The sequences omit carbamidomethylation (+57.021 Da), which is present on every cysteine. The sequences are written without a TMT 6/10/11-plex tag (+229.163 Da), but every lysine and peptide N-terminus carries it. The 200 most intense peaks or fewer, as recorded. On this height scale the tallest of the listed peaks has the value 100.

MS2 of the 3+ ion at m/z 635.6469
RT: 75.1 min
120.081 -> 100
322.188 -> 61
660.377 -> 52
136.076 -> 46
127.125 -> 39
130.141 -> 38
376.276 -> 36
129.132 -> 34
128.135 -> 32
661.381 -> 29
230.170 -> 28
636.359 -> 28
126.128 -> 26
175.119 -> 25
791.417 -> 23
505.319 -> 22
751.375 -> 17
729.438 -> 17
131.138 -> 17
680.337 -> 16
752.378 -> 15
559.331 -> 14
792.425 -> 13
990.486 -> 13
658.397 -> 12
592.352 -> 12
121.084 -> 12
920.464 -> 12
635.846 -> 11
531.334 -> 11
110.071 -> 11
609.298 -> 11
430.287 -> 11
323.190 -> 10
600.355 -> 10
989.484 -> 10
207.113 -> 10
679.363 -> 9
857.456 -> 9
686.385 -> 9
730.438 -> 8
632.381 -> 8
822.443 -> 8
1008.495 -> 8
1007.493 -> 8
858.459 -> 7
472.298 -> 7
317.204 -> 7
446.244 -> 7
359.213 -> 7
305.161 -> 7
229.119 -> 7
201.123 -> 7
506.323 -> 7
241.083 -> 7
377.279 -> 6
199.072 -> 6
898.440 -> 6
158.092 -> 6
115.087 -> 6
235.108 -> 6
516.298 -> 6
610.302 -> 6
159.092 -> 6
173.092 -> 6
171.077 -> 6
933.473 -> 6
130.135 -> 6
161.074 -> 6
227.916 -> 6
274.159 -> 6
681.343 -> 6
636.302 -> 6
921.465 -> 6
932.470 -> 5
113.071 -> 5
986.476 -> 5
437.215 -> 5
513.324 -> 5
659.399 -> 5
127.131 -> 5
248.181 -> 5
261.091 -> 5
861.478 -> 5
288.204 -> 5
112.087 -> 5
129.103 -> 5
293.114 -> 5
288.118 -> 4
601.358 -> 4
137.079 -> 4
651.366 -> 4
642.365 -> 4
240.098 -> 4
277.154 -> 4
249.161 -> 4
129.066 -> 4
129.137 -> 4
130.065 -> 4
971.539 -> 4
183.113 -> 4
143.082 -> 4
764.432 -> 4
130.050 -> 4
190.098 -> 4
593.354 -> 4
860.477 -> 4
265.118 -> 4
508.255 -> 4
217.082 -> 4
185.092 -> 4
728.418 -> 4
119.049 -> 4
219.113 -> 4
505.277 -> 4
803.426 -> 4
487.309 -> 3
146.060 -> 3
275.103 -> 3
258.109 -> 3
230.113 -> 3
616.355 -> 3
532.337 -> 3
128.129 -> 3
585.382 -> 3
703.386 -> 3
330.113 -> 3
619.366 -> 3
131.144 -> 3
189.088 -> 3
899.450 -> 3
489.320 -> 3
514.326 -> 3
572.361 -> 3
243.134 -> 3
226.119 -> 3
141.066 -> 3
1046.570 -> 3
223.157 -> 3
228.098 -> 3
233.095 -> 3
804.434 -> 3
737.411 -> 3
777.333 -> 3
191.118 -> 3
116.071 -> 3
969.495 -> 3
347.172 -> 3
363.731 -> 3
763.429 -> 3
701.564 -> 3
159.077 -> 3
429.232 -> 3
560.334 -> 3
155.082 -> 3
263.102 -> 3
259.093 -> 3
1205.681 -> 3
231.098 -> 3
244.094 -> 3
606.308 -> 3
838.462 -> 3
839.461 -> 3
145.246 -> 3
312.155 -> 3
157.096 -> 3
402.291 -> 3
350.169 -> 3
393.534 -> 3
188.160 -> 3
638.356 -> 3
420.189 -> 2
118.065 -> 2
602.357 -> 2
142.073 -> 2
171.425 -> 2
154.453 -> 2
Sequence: SITEMESFAATADFR
Probability: 99%
Mods: only the fixed ones; Chemical formula: C80[13C]4H130N19[15N]O28S; Calculated mass: 1903.9189 Da; Mass error: +0.0 ppm; Matched intensity: 56%; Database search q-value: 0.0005
Fragment annotation:
immonium F 120.081
y2 322.188
b4 660.377
tag reporter 127.125
tag reporter 130.141
tag reporter 129.132
tag reporter 128.135
b4 isotope 661.381
cleaved tag 230.170
tag reporter 126.128
y1 175.119
b5 791.417
y7 751.375
tag reporter 131.138
y6 680.337
y7 isotope 752.378
b5 isotope 792.425
immonium F isotope 121.084
b6 920.464
b3 531.334
y5 609.298
b2 430.287
y2 isotope 323.190
b7-H2O 989.484
internal-SF-CO 207.113
a4 632.381
b7 isotope 1008.495
b7 1007.493
b1 317.204
y2-NH3 305.161
internal-ES-H2O 199.072
y8 898.440
y1-NH3 158.092
internal-AA-CO 115.087
internal-SF 235.108
y5 isotope 610.302
internal-AT 173.092
tag reporter 130.135
y6 isotope 681.343
b6 isotope 921.465
y3 437.215
b3-H2O 513.324
tag reporter 127.131
internal-EM 261.091
immonium R-NH3 112.087
internal-TAD 288.118
b4-H2O 642.365
tag reporter 129.137
internal-AA 143.082
y4 508.255
internal-ES 217.082
y3++ 219.113
b3 isotope 532.337
tag reporter 128.129
tag reporter 131.144
internal-ES-CO 189.088
y8 isotope 899.450
b3-H2O isotope 514.326
internal-EM-CO 233.095
a5 763.429
internal-AT-H2O 155.082
internal-DF 263.102
internal-TE 231.098
a2 402.291
y3-NH3 420.189

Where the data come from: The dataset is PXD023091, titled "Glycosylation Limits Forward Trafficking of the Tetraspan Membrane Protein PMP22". Species sampled: Homo sapiens. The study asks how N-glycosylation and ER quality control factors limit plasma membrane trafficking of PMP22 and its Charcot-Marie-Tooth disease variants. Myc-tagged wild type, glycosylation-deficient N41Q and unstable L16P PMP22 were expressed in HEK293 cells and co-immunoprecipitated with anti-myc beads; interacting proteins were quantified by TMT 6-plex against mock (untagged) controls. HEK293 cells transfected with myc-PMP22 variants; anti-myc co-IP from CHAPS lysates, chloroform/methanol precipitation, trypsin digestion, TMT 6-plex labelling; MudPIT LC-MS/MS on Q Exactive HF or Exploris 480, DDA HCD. Sample details: strain: HEK293; material: cell lysate; treatment: anti-myc co-immunoprecipitation (PMP22 bait); extract: anti-myc immunoprecipitate; method: TMT 6-plex, MudPIT LC-MS/MS. Proteolysis was carried out with trypsin. Fragmentation was done with HCD.